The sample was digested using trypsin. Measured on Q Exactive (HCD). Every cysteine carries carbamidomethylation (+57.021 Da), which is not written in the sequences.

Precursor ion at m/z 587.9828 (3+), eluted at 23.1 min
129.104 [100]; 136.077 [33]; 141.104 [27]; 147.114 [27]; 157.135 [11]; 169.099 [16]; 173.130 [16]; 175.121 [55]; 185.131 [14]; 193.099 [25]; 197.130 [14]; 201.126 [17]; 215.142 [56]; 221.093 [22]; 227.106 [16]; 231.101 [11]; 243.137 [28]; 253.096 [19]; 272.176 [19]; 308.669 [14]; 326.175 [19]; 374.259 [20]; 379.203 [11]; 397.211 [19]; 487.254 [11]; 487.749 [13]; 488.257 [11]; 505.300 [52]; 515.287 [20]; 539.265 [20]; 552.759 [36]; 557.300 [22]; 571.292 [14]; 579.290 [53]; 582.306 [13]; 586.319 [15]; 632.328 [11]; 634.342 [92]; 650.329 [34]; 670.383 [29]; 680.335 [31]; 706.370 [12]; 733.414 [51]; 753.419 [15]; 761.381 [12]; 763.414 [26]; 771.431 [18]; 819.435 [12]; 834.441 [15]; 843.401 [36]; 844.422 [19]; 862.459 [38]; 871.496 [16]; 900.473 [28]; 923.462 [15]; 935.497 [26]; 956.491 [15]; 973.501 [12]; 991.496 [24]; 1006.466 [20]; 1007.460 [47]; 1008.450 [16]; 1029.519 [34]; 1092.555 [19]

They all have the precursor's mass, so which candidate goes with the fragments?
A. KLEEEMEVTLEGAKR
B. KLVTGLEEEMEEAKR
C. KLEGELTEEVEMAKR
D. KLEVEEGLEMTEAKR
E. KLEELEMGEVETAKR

Answer: C
Matches (b and y ions) = 1 for A, 2 for B, 12 for C, 1 for D and 1 for E.

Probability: 0.99
Fragment assignments: 634.342 -> y_5, 175.121 -> y_1, 505.300 -> y_4, 733.414 -> y_6, 862.459 -> y_7, 1029.519 -> b_9, 670.383 -> b_6, 900.473 -> b_8, 991.496 -> y_8, 557.300 -> b_5, 374.259 -> y_3, 1092.555 -> y_9, 771.431 -> b_7, 753.419 -> b_7-H2O, 308.669 -> y_5-H2O(2+), 582.306 -> precursor-NH3(3+), 487.749 -> y_8-NH3(2+), 973.501 -> y_8-H2O, 487.254 -> y_8-H2O(2+)